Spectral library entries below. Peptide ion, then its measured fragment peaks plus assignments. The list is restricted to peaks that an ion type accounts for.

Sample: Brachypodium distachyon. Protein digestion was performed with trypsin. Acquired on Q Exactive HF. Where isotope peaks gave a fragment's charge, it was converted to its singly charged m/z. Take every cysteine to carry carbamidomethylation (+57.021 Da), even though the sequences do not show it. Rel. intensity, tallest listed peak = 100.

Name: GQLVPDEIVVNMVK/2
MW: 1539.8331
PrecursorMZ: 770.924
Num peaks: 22
129.10 30 y1-H2O
147.11 9 y1
169.06 10 b2-NH3
169.13 16 int. VP-CO
186.09 90 b2
197.13 17 int. VP
282.14 23 b3-NH3
299.17 100 b3
312.16 3 int. VPD
342.13 6 int. PDE
370.24 6 a4
381.21 21 b4-NH3
398.24 9 b4
455.21 6 int. PDEI
491.27 8 y4
554.28 10 int. PDEIV
590.33 7 y5
653.34 7 int. PDEIVV
689.40 6 y6
1046.55 4 y9
1143.60 85 y10
1242.67 5 y11
Reliability: confident, 99%

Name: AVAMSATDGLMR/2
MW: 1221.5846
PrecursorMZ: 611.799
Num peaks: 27
131.08 2 int. SA-CO
143.12 76 a2
158.09 2 y1-NH3
159.08 2 int. SA
171.11 79 b2
173.09 2 int. AT
175.09 17 int. AM-CO
175.12 17 y1
191.08 3 int. MS-CO
203.08 9 int. AM
219.08 3 int. MS
242.15 63 b3
272.11 6 int. AMS-H2O
290.12 5 int. AMS
306.16 3 y2
373.19 2 b4
416.70 4 y8-H2O++
476.26 42 y4
591.29 10 y5
692.34 29 y6
763.38 33 y7
832.39 6 y8-H2O
850.41 100 y8
963.44 3 y9-H2O
981.45 39 y9
1034.47 5 y10-H2O
1052.49 57 y10
Reliability: confident, 99%

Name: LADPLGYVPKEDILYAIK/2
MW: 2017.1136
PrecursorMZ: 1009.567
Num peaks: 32
129.10 21 y1-H2O
130.09 10 y1-NH3
136.08 9 imm. Y
147.11 20 y1
157.13 4 a2
183.15 15 int. PL-CO
185.13 4 b2
211.14 13 int. PL
260.20 17 y2
268.17 10 int. PLG
300.16 18 b3
326.17 7 int. DPL
331.23 11 y3
383.19 5 int. DPLG
397.21 10 b4
431.23 24 int. PLGY
482.30 4 a5
494.30 10 y4
510.29 5 b5
530.30 22 int. PLGYV
567.32 10 b6
583.30 5 int. PKEDI
607.38 5 y5
696.39 13 int. PKEDIL
720.47 6 y6
730.38 29 b7
829.44 25 b8
1189.68 100 y10
1288.75 24 y11
1508.84 18 y13
1718.97 64 y15
2018.11 62 p
Reliability: confident, 99%